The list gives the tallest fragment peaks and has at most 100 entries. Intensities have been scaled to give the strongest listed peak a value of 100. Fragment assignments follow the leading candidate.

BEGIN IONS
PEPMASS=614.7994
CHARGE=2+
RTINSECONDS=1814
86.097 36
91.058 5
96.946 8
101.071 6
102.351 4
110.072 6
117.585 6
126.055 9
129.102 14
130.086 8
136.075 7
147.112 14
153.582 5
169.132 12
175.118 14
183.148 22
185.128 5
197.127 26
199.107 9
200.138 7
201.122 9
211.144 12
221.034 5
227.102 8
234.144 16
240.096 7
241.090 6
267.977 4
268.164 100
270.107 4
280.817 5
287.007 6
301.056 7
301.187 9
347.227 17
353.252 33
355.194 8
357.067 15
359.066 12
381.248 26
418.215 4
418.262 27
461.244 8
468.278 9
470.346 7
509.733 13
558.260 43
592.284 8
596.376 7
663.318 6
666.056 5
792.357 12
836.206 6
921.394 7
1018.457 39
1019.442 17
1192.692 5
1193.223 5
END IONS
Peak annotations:
y1 +R	175.118
y5	461.244
y6 +M	592.284
y7 +A	663.318
y8 +E	792.357
y9 +E	921.394
y10 +P	1018.457
y10++	509.733
y11++ +P	558.260
b2 +LP	211.144
a2	183.148
imm(L/I)	86.097
Leading candidate: LPPEEAMGGTAR - 99%
Molecular formula: C51H85N15O18S; Cleavages seen: 8 of 11; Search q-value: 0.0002; Protein match: Solute-binding protein family 3/N-terminal domain-containing protein (NITMOv2_3202, A0A0K2GF71); Position in protein: 190-201; Observed mass: 1227.584 Da

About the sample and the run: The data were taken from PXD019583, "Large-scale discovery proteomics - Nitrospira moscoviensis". Material from Nitrospira moscoviensis was analysed. Experimental condition: run type: fraction series; strain: M-1; genome: NZ_CP011801.1; material: cells; medium: NOB mineral salts medium with nitrite; setting: membrane bioreactor, steady state; extract: soluble protein fraction, high pH reversed-phase fractionated; fraction: high pH fraction 2. Enzyme used for proteolysis: trypsin. The measurements were made on Q Exactive.